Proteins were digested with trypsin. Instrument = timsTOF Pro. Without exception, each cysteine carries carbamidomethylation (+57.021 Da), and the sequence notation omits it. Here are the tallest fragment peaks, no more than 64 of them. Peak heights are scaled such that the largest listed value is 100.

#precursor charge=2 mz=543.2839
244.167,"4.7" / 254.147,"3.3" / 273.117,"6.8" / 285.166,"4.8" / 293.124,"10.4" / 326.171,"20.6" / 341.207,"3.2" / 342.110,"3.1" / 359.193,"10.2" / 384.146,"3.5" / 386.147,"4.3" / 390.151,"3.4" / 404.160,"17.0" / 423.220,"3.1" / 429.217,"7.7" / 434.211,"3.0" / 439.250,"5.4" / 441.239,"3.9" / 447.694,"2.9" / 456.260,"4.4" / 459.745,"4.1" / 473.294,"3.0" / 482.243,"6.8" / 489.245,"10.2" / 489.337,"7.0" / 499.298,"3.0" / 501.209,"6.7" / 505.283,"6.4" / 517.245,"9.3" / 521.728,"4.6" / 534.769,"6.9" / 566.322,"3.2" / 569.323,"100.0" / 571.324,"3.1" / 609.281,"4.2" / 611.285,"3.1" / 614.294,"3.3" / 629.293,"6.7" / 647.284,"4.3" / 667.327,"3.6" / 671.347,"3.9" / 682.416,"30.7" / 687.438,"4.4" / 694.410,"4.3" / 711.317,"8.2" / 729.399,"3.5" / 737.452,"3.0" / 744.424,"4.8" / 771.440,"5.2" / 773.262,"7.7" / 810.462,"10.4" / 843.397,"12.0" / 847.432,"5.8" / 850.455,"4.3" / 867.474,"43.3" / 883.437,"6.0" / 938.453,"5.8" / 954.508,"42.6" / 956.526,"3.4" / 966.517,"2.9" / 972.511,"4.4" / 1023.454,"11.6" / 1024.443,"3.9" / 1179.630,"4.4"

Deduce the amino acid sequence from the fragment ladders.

Precursor at m/z 543.2839 and 2+, hence neutral mass 1084.553 Da.

Stepping through the y ions from the C-terminus, beginning from water plus a proton (19.018):
y2 244.167: +225.149 = perhaps K + P (order unknown)
y3 359.193: +115.026 = D
y5 569.323: +210.130 = perhaps L/I + P (order unknown)
y6 682.416: +113.093 = L/I
y7 810.462: +128.046 = Q
y9 954.508: +144.046 = perhaps G + S (order unknown)
Beyond the last y ion, up to the whole peptide (MH+): 131.05 = M

b series from the N-terminal end, starting value H+ (1.007):
b? 404.160: +403.153 = an open gap
b? 517.245: +113.085 = L/I
b? 614.294: +97.049 = P

Joining the ladders at b 614.294 and y 359.193: 113.08 = L/I

Partial sequence: M[gap 144.046]QLPLD[gap 225.149]. Any L could be I.

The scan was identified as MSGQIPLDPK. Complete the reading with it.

144.046 Da is SG, whose residues add up to 144.053.
225.149 Da is PK, whose residues add up to 225.148.
Its calculated mass is 1084.559 Da, and the precursor gives 1084.553.

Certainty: 0.99
Interpreted peaks: 244.167 (y2); 359.193 (y3); 569.323 (y5); 285.166 (y5++); 682.416 (y6); 810.462 (y7); 954.508 (y9); 404.160 (b4); 517.245 (b5); 614.294 (b6); 850.455 (y8-NH3); 386.147 (b4-H2O); 489.245 (a5); 534.769 (p-NH3++); 273.117 (internal-SGQ); 326.171 (internal-PLD); 423.220 (internal-PLDP)